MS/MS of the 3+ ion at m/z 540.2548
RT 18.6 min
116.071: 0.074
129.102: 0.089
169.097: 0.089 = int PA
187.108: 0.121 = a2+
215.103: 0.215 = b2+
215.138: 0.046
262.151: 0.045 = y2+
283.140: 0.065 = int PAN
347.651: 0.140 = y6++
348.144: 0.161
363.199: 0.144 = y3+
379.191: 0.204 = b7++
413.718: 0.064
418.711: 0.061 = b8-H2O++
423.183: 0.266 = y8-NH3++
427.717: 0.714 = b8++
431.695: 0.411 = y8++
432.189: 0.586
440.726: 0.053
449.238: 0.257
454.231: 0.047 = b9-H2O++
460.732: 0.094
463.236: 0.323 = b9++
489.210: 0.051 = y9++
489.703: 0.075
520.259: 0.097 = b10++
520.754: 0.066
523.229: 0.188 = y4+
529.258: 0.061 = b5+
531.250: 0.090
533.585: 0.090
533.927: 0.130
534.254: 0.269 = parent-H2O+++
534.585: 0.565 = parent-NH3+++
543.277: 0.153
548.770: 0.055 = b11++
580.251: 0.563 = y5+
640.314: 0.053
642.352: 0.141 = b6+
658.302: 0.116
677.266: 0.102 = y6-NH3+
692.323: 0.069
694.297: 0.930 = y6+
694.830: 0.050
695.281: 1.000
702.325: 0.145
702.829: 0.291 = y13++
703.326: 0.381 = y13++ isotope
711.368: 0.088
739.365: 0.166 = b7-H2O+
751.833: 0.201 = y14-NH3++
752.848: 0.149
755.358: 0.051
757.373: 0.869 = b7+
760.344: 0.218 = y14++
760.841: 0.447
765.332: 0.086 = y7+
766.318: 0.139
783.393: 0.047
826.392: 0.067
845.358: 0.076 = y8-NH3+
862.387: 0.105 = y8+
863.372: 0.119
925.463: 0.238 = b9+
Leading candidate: VDGKEIDPANGC(+57.02)TSR
Match confidence: near certain, 99%
Modifications: carbamidomethylation on C12 | Chemical formula: C64H107N21O26S | Monoisotopic mass: 1617.7417 Da | Observed mass: 1617.743 Da

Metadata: Recorded for this sample: run type: standard. Peptides were fragmented with HCD. The sample consists of synthetic peptides.